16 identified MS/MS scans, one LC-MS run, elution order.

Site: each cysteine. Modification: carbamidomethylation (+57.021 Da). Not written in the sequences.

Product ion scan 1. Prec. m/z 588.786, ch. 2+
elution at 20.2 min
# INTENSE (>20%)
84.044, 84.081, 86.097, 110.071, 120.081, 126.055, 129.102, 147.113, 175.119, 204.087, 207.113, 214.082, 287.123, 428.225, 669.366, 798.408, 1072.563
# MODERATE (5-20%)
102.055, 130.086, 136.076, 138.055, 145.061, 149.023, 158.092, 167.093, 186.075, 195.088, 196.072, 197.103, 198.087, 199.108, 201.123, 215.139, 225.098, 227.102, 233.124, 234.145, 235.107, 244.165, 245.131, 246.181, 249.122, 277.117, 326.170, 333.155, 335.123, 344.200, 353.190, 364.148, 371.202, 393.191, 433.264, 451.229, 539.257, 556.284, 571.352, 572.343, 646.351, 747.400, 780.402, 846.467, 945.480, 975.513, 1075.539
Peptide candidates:
  GSSFELQGHSK - firm, 99%
Ions assigned:
129.102 → y1-H2O
120.081 → F immonium
86.097 → L/I immonium
84.081 → K-NH3 immonium
110.071 → H immonium
669.366 → y6
147.113 → y1
428.225 → y4
798.408 → y7
214.082 → b3-H2O
84.044 → E-H2O immonium
780.402 → y7-H2O
130.086 → y1-NH3
234.145 → y2
371.202 → y3
539.257 → y5-NH3
945.480 → y8
556.284 → y5
145.061 → b2
102.055 → E immonium
364.148 → internal-SFE
353.190 → y3-H2O

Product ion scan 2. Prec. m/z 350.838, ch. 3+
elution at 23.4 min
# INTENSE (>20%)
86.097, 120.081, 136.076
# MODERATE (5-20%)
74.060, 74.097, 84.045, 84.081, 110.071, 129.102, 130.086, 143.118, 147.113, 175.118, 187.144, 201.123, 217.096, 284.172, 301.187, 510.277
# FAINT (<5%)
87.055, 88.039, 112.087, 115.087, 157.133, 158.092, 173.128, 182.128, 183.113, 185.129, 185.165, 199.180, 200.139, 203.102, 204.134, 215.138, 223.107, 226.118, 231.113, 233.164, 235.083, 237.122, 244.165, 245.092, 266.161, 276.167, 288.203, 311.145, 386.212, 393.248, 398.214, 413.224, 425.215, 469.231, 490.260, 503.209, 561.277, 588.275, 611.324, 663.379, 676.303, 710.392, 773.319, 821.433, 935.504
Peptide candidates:
  LFNDYNHK - firm, 99%
Ions assigned:
86.097 → L/I immonium
120.081 → F immonium
136.076 → Y immonium
110.071 → H immonium
84.081 → K-NH3 immonium
129.102 → y1-H2O
147.113 → y1
74.060 → y1²⁺
130.086 → y1-NH3
284.172 → y2
87.055 → N immonium
88.039 → D immonium
233.164 → a2
676.303 → y5
266.161 → y2-H2O
773.319 → y6-NH3
398.214 → y3
561.277 → y4

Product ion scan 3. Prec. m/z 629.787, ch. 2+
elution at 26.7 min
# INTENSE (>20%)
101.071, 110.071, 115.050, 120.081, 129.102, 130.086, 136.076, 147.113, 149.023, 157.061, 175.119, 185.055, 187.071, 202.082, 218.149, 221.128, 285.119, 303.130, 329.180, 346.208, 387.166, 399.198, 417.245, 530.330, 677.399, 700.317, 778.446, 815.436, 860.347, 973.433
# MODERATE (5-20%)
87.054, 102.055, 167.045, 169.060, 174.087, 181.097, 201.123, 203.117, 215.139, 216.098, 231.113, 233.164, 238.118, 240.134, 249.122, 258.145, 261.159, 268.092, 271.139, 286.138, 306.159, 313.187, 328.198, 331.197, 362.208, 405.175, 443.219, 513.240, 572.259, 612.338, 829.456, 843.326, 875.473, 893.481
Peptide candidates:
  EGVLCQEHMR - firm, 99%
Ions assigned:
860.347 → y6
973.433 → y7
175.119 → y1
187.071 → b2
110.071 → H immonium
101.071 → Q immonium
700.317 → y5
443.219 → y3
572.259 → y4
169.060 → b2-H2O
286.138 → b3
258.145 → a3
102.055 → a1
306.159 → y2
843.326 → y6-NH3

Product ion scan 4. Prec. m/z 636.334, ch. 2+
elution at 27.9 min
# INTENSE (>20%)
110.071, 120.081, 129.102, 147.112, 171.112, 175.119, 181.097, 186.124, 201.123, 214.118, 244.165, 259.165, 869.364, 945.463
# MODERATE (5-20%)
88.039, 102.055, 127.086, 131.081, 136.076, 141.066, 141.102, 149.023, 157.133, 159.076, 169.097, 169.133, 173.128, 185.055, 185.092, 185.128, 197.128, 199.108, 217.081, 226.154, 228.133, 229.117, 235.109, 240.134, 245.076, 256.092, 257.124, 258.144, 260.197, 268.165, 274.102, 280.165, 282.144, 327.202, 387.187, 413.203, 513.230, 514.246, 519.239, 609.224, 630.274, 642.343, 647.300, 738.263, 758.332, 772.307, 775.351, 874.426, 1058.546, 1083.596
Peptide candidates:
  NVIAVQQNEEK - firm, 99%
Ions assigned:
186.124 → a2
129.102 → y1-H2O
214.118 → b2
147.112 → y1
945.463 → y8
327.202 → b3
874.426 → y7
102.055 → E immonium
519.239 → y4
758.332 → y6-NH3
1058.546 → y9
775.351 → y6
630.274 → y5-NH3
647.300 → y5
387.187 → y3-H2O
258.144 → y2-H2O

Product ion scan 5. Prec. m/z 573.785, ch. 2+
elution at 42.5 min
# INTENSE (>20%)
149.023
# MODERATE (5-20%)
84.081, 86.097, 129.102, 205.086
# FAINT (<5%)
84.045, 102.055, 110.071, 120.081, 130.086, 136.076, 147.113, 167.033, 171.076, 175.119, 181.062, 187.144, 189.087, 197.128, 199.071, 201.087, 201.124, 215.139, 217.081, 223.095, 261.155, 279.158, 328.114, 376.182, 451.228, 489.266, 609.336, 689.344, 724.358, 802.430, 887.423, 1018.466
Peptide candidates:
  KMYDLYASR - firm, 99%
Ions assigned:
86.097 → L/I immonium
84.081 → K-NH3 immonium
136.076 → Y immonium
887.423 → y7
609.336 → y5
175.119 → y1
1018.466 → y8
724.358 → y6

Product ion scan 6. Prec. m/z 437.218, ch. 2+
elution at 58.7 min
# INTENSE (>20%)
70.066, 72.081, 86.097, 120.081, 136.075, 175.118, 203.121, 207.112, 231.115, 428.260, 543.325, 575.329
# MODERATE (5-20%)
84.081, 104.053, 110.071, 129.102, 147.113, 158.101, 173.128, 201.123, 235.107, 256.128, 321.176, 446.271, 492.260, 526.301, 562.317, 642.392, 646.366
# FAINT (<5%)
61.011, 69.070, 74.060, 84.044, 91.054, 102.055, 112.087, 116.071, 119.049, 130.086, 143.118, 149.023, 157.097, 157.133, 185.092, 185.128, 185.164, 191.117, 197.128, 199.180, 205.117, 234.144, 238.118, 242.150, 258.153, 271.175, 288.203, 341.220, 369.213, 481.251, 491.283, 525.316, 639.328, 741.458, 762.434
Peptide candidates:
  YAFGIM[Oxidation]R - good, 90%
Ions assigned:
136.075 → Y immonium
86.097 → L/I immonium
207.112 → a2
120.081 → F immonium
575.329 → y5-CH4SO
175.118 → y1
428.260 → y4-CH4SO
104.053 → M immonium
646.366 → y6-CH4SO
235.107 → b2
492.260 → y4
112.087 → R-NH3 immonium
238.118 → y4-NH3²⁺
639.328 → y5
Likely interfering peptide: MVVPSALR (2+, m/z 436.76): b2 231.115, y2 288.203, y4 446.271, y5 543.325, y6 642.392, y7 741.458

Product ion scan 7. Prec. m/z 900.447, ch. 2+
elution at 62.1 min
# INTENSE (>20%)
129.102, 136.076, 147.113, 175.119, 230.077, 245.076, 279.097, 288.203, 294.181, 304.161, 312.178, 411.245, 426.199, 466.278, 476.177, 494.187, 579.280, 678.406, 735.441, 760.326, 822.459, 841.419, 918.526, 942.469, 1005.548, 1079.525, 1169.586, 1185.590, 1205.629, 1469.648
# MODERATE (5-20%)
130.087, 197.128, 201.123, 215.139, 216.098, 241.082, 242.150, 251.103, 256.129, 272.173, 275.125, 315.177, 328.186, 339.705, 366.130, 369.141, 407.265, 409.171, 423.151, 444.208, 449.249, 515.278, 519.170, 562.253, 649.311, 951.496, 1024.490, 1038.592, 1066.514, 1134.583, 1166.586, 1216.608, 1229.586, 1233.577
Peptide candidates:
  SVSASYAESPVQQPPPR - good, 90%
Ions assigned:
175.119 → y1
136.076 → Y immonium
1005.548 → y9
466.278 → y4
1205.629 → y11
918.526 → y8
1134.583 → y10
272.173 → y2
409.171 → internal-SASY
256.129 → b3-H2O
449.249 → y4-NH3

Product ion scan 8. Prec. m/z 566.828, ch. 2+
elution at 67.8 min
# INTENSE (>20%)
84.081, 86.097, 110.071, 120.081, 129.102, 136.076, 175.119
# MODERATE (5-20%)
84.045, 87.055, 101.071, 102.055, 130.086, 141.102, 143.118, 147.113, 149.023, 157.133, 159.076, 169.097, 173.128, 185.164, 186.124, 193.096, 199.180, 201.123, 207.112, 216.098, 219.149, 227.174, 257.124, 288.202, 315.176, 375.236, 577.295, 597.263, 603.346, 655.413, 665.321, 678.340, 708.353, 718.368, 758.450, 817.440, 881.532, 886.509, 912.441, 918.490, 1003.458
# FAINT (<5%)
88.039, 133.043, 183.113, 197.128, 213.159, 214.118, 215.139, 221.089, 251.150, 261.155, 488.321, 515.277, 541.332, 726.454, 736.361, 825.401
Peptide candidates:
  VFQGNVTVLR - firm, 99%
Ions assigned:
86.097 → L/I immonium
120.081 → F immonium
175.119 → y1
84.045 → Q-NH3 immonium
101.071 → Q immonium
219.149 → a2
758.450 → y7
886.509 → y8
288.202 → y2
87.055 → N immonium
488.321 → y4
Likely interfering peptide: TNTVDLDSLR (2+, m/z 567.29): b2 216.098, y3 375.236, y5 603.346, y6 718.368, y7 817.440, y8 918.490

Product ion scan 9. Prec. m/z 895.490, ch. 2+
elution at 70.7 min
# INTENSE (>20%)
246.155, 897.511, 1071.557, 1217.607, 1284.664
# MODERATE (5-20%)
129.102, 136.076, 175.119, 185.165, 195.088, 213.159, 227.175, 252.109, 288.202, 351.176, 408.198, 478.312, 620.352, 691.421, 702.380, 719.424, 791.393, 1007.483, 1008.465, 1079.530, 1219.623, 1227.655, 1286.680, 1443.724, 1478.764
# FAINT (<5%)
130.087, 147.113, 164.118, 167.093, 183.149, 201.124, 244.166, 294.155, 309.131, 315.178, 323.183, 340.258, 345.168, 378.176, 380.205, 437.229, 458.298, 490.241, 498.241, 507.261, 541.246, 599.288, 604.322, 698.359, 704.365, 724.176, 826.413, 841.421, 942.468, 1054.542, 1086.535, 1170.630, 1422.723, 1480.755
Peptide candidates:
  VLVGHGGVPYIVTHDAR - firm, 99%
Ions assigned:
1071.557 → y9
1284.664 → y12
246.155 → y2
175.119 → y1
620.352 → b7
1227.655 → y11
213.159 → b2
136.076 → Y immonium
185.165 → a2
719.424 → b8
351.176 → internal-VGHG
691.421 → a8
252.109 → internal-GHG
698.359 → y6
599.288 → y5
309.131 → internal-GHGG
294.155 → internal-VGH
1170.630 → y10
498.241 → y4

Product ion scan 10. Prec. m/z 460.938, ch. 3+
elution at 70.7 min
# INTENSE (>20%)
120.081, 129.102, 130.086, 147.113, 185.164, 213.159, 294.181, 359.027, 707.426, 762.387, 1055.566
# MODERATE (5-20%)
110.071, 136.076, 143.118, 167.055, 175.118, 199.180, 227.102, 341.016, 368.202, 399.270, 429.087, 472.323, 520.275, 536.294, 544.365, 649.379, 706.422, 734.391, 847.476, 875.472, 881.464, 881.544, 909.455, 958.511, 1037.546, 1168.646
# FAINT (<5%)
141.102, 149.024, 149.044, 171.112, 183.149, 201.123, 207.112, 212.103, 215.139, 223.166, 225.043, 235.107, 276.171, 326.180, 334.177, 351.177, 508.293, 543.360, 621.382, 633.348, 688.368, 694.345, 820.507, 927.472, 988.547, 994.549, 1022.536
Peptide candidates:
  VLLPNRPAPEFK - firm, 99%
Ions assigned:
185.164 → a2
1055.566 → y9
120.081 → F immonium
129.102 → y1-H2O
213.159 → b2
147.113 → y1
294.181 → y2
130.086 → y1-NH3
536.294 → internal-PNRPA
368.202 → internal-PNR
1168.646 → y10
520.275 → y4
1037.546 → y9-H2O
958.511 → y8
276.171 → y2-H2O
633.348 → internal-PNRPAP
688.368 → y6

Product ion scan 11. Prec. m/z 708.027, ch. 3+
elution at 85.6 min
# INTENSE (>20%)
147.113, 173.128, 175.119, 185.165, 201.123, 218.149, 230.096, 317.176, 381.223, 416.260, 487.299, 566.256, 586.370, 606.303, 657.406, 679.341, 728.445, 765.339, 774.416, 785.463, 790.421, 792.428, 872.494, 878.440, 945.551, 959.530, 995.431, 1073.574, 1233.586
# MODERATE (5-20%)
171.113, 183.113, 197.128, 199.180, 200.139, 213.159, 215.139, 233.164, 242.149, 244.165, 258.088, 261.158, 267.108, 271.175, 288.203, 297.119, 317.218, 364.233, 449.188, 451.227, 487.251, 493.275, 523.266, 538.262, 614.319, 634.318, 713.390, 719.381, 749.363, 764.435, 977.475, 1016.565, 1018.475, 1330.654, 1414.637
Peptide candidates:
  LIHEEGLPCGGSSGAAVAGAIR - firm, 99%
Ions assigned:
792.428 → b7
785.463 → y9
679.341 → b6
657.406 → y7
487.299 → y5
175.119 → y1
586.370 → y6
1073.574 → y13
872.494 → y10
416.260 → y4
1233.586 → y14
728.445 → y8
959.530 → y11
774.416 → b7-H2O
364.233 → b3
199.180 → a2
764.435 → a7
267.108 → internal-HE
1330.654 → y15
1016.565 → y12
242.149 → internal-AAV
271.175 → y2-NH3
288.203 → y2
171.113 → internal-GL
493.275 → b4
Likely interfering peptide: LSAHNPELDKNVDSLGIVAK (3+, m/z 707.38): y1 147.113, b2 201.123, y2 218.149, y3 317.218, b5 523.266, b7 749.363, b9 977.475

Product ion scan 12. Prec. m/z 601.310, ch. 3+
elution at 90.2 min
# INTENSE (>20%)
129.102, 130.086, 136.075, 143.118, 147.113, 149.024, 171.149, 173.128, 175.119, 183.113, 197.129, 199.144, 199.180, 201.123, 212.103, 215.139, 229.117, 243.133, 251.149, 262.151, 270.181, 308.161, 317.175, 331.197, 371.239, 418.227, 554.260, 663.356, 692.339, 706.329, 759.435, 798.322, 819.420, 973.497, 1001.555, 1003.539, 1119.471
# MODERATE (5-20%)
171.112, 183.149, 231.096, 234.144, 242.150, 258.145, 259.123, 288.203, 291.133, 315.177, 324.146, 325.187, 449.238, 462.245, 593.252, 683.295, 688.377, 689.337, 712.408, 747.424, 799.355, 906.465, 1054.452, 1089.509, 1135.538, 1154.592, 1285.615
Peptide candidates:
  NPLHWAACGGHLELVK - good, 90%
Ions assigned:
129.102 → y1-H2O
147.113 → y1
130.086 → y1-NH3
308.161 → b3-NH3
212.103 → b2
325.187 → b3
462.245 → b4
1154.592 → y11

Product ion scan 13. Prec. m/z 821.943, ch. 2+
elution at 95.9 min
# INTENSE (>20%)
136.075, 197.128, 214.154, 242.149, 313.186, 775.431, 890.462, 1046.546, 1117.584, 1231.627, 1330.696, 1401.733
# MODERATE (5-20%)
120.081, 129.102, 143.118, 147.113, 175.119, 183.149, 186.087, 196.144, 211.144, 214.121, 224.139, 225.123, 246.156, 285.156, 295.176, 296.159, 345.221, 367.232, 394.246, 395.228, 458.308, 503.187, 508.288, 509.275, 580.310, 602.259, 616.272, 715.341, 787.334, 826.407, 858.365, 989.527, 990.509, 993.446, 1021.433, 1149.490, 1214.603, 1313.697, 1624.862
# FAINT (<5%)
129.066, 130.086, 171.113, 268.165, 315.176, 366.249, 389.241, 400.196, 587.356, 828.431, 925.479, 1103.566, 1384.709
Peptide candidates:
  QLAVNAGVDSTELVAR - firm, 99%
Ions assigned:
1231.627 → y12
1046.546 → y10
775.431 → y7
1401.733 → y14
1117.584 → y11
1330.696 → y13
313.186 → b3
890.462 → y8
214.154 → a2
242.149 → b2
1214.603 → y12-NH3
295.176 → b3-H2O
296.159 → b3-NH3
458.308 → y4
175.119 → y1
224.139 → b2-H2O
580.310 → b6-NH3
989.527 → y9
225.123 → b2-NH3
285.156 → internal-AVN
246.156 → y2
395.228 → b4-NH3
186.087 → internal-NA
394.246 → b4-H2O
509.275 → b5-NH3
143.118 → internal-AV-CO
508.288 → b5-H2O
345.221 → y3
171.113 → internal-AV
1384.709 → y14-NH3
587.356 → y5
129.066 → internal-AG
Likely interfering peptide: YKQDHDAYQPLLSDYHVLEK (3+, m/z 821.40): y1 147.113, y3 389.241, b6 787.334, b8 1021.433, y9 1103.566, b9 1149.490

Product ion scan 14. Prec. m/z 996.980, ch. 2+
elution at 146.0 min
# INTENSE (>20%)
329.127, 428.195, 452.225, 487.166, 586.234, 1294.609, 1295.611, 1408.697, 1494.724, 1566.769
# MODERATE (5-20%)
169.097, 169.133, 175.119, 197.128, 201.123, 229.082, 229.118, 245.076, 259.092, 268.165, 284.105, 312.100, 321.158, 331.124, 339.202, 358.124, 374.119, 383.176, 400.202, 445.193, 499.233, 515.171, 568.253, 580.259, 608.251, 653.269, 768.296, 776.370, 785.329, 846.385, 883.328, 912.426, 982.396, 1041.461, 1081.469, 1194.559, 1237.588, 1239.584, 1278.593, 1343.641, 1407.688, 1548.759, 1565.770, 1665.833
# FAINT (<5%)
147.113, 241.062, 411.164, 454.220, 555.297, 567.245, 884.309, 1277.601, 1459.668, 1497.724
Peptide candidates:
  CPAVASIGPVETMLDYNR - firm, 99%
Ions assigned:
329.127 → b3
1295.611 → b13-H2O
452.225 → y3
1494.724 → y13
1294.609 → y11
1408.697 → b14-H2O
428.195 → b4
1237.588 → y10
1565.770 → y14
400.202 → a4
912.426 → y7
568.253 → b6-H2O
268.165 → internal-PAV
175.119 → y1
169.097 → internal-PA
339.202 → internal-PAVA
499.233 → b5
229.118 → internal-VE
201.123 → internal-SI
1407.688 → y12
1041.461 → y8
197.128 → internal-PV
169.133 → internal-PV-CO

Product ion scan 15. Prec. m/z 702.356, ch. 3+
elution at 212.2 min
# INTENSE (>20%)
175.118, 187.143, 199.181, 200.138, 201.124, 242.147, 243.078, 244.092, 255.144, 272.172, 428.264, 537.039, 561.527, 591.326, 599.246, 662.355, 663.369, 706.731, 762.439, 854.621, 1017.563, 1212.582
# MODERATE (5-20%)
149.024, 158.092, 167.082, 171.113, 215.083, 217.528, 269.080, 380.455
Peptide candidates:
  [Gln->pyro-Glu]-QMENIQTFLNAAVAYGVPR - good, 90%
Ions assigned:
591.326 → y5
662.355 → y6
175.118 → y1
255.144 → y2-NH3
1017.563 → y10
599.246 → b5
243.078 → b2
272.172 → y2
244.092 → internal-EN
428.264 → y4
215.083 → a2
158.092 → y1-NH3
171.113 → internal-AV

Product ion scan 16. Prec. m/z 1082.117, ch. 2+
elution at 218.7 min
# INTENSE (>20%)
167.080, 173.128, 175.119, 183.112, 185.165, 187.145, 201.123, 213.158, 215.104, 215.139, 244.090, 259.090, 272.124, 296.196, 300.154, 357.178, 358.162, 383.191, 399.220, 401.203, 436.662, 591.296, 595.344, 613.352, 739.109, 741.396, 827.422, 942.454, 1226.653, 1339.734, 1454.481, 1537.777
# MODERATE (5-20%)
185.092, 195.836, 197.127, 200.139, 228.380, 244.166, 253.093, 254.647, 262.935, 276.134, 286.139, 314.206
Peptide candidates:
  VTLADLVLIAVIDHVTDLDK - good, 90%
Ions assigned:
827.422 → y7
296.196 → b3-H2O
595.344 → b6-H2O
201.123 → b2
300.154 → internal-LAD
942.454 → y8
183.112 → b2-H2O
401.203 → internal-TLAD
591.296 → y5
399.220 → internal-ADLV
613.352 → b6
173.128 → a2
314.206 → b3

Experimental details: Organism: Schistosoma mansoni. The study maps the proteins of the esophagus and gut of adult Schistosoma mansoni to find vaccine candidates targeted by protective immunity. Dissected esophageal fragments and male heads were compared by shotgun proteomics with the posterior third of the male body, used as a reference proteome for relative quantification. Recorded for this sample: material: male head; time: adult, 45 days after mouse infection; sex: male. Protease used: trypsin.